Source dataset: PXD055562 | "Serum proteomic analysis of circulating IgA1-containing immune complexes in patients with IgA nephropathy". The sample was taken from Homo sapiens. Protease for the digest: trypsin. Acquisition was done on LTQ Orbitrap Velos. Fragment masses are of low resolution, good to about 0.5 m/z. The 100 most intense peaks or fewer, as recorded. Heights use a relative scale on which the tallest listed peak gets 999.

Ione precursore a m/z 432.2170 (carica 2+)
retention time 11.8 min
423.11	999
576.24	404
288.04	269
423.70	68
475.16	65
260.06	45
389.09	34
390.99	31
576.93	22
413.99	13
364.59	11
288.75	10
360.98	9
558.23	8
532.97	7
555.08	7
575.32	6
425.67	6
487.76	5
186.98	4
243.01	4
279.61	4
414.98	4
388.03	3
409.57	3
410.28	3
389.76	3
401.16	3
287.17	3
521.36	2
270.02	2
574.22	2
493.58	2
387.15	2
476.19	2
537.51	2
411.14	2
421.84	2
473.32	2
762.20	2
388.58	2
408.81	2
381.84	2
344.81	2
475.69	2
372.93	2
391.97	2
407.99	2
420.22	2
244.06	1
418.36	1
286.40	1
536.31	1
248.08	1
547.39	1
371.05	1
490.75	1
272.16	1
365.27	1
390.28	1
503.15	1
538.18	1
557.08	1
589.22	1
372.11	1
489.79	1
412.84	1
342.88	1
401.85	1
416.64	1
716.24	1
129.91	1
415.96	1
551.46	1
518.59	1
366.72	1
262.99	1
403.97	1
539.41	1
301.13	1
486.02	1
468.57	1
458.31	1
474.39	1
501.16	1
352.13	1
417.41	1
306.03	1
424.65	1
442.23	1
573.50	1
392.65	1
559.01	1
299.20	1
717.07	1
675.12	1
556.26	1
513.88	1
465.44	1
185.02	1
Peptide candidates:
1. EASCKTPK	0.30
2. another sequence or form	0.70
Neutral mass: 862.419 Da
Annotated peaks: a3 at 260.06, b3 at 288.04, b4 at 390.99, b4 isotope at 391.97, precursor-H2O^2 at 423.11, y5 at 576.24